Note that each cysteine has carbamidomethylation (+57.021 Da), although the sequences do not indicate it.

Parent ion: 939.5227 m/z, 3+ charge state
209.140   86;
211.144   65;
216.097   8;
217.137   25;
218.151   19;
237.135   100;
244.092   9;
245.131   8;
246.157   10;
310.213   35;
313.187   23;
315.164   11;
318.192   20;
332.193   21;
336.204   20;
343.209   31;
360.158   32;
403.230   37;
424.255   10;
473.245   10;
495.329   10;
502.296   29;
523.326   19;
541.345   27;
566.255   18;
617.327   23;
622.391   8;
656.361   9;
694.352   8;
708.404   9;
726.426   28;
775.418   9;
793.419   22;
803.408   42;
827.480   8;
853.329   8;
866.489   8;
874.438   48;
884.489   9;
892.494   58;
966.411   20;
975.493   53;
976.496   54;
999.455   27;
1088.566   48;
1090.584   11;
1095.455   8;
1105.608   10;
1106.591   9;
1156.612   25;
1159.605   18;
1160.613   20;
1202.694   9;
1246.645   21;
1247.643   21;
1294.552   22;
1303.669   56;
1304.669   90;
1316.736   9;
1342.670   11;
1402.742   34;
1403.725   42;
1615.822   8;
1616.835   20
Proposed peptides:
  HVVDDKVVPIVGGVVGSALTAWDVANAK (90%)
PTMs: none
Monoisotopic mass: 2815.5232 Da
Mass error: +8.2 ppm
Share of listed intensity explained: 71%
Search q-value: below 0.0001
Observed mass: 2815.546 Da
Labelled peaks:
209.14  a2
211.14  internal-PI
216.10  internal-GSA
218.15  y2
237.14  b2
310.21  internal-VPI
313.19  internal-VGGV
315.16  y3-NH3
318.19  b3-H2O
332.19  y3
336.20  b3
403.23  y4
424.26  internal-PIVGG
502.30  y5
523.33  internal-PIVGGV
566.26  b5
617.33  y6
694.35  b6
775.42  b7-H2O
793.42  b7
803.41  y7
874.44  y8
892.49  b8
975.49  y9
976.50  y9 isotope
1088.57  y10
1159.61  y11
1160.61  y11 isotope
1246.65  y12
1247.64  y12 isotope
1303.67  y13
1304.67  y13 isotope
1402.74  y14
1615.82  y17

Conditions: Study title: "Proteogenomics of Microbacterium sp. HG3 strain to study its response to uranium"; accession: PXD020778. Origin (species): Microbacterium sp. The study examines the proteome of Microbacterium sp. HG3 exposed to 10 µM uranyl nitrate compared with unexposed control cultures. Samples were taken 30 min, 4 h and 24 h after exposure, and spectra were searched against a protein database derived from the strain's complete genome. Sample details: strain: HG3. Cleavage enzyme: trypsin. MS used: Q Exactive HF.